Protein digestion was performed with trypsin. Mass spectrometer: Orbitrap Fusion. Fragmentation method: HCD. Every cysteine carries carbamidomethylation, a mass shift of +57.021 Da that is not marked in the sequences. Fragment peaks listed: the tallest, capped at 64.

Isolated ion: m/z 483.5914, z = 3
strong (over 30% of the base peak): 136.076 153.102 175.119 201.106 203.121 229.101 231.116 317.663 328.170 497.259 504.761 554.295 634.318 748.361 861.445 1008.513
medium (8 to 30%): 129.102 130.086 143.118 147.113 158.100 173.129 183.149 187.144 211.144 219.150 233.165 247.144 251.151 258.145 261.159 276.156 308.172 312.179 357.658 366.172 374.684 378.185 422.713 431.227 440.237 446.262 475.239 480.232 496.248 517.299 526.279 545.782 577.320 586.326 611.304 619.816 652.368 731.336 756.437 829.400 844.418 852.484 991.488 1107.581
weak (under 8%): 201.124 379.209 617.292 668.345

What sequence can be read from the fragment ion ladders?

Charge 3+ and m/z 483.5914 put the neutral mass of the precursor at 1447.752 Da.

y series, read from the C-terminus, starting from water plus a proton (19.018):
y1 175.119: +156.101 = R
y2 312.179: +137.060 = H
y3 440.237: +128.058 = Q
y4 497.259: +57.022 = G
y5 634.318: +137.059 = H
y6 748.361: +114.043 = N
y7 861.445: +113.084 = L/I
y8 1008.513: +147.068 = F
y9 1107.581: +99.068 = V
The gap from the last y ion to the whole peptide (MH+) is 341.18, which corresponds to a gap, not read here

Reading, N- to C-terminus: <341.18>VFLNHGQHR (unresolved stretches are given as masses). L stands for leucine or isoleucine, which have the same mass.

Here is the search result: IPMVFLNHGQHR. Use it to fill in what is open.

- IPM: calculated 341.177, observed 341.18
Its calculated mass is 1447.751 Da, and the precursor gives 1447.752.

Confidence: 99%
Assigned peaks: y1 (175.119); a2 (183.149); internal PM-CO (201.106); internal MV-CO (203.121); b2 (211.144); internal VF-CO (219.150); internal PM (229.101); internal MV (231.116); internal FL-CO (233.165); internal VF (247.144); internal FL (261.159); y2 (312.179); y5 2+ (317.663); internal PMV (328.170); y6-NH3 2+ (366.172); y6 2+ (374.684); internal MVF (378.185); y7-NH3 2+ (422.713); y7 2+ (431.227); y3 (440.237); internal PMVF (475.239); y4-NH3 (480.232); y8-NH3 2+ (496.248); y4 (497.259); y8 2+ (504.761); y9-NH3 2+ (545.782); y9 2+ (554.295); y10-NH3 2+ (611.304); y5-NH3 (617.292); y10 2+ (619.816); y5 (634.318); y11 2+ (668.345); y6-NH3 (731.336); y6 (748.361); y7-NH3 (844.418); y7 (861.445); y8-NH3 (991.488); y8 (1008.513); y9 (1107.581)
Probably mixed in: LHGAFYNMAAVEK, 3+, precursor 484.24. Ions: y1 (147.113); b2 (251.151); y2 (276.156); b3 (308.172); b4 (379.209); y4 (446.262); y5 (517.299); b5 (526.279)